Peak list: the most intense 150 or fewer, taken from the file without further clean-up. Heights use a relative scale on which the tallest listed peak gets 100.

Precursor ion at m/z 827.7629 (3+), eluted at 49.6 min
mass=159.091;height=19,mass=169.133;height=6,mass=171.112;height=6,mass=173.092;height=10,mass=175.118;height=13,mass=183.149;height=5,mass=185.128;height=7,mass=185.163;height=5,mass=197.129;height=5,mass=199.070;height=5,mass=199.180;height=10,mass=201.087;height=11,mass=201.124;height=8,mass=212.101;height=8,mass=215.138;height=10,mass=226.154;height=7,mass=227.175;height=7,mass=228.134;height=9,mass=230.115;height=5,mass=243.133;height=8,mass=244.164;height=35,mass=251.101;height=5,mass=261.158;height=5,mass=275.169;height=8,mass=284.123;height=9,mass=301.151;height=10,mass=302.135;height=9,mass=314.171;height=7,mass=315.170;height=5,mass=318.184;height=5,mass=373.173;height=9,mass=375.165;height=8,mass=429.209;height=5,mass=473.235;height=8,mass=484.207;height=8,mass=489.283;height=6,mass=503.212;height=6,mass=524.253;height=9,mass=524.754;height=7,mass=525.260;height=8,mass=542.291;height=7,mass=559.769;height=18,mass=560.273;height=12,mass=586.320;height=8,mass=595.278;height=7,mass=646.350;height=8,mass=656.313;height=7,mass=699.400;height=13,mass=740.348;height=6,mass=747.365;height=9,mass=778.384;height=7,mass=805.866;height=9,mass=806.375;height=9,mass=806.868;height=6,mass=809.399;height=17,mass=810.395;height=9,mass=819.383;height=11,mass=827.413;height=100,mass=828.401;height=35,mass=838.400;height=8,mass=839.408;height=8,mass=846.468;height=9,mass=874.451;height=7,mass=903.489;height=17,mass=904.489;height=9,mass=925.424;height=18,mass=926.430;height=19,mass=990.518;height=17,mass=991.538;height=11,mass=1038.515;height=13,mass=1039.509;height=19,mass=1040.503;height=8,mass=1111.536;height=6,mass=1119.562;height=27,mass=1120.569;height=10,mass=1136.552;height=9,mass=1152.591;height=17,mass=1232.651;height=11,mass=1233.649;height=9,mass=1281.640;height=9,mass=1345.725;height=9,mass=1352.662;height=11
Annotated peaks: 244.164: y2 +PK, 473.235: y4 +ND, 586.320: y5 +L, 699.400: y6 +L, 846.468: y7 +F, 903.489: y8 +G, 990.518: y9 +S, 1119.562: y10 +E, 1232.651: y11 +L, 1345.725: y12 +L, 230.115: b2 +QT, 301.151: b3 +A, 429.209: b4 +Q, 542.291: b5 +L, 1136.552: b10, 226.154: y2-H2O, 212.101: b2-H2O, 284.123: b3-NH3, 656.313: b6-NH3, 819.383: b7-NH3, 904.489: y8 isotope, 1120.569: y10 isotope, 1233.649: y11 isotope
Likeliest peptide: QTAQLMYQTALLESGFLLNDPK - very strong
PTMs: none
Precursor error: +1.9 ppm
Intensity explained: 29%
Cleavages seen: 14 of 21
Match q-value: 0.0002
Neutral mass: 2480.267 Da
Order not shown by the fragments: Q1-T2, M6-A10, N19-D20, P21-K22
Further peaks fit a co-eluting peptide: DSVAEIISSFEAEAGK (2+, m/z 826.90): 275.169: y3, 302.135: b3, 373.173: b4, 925.424: y9

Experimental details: Sample from Nicotiana benthamiana. Sample details: material: leaf; treatment: biotin labelling; time: 30 min; extract: streptavidin enrichment of biotinylated proteins. Digestion was done with trypsin. Measured on Q Exactive (HCD).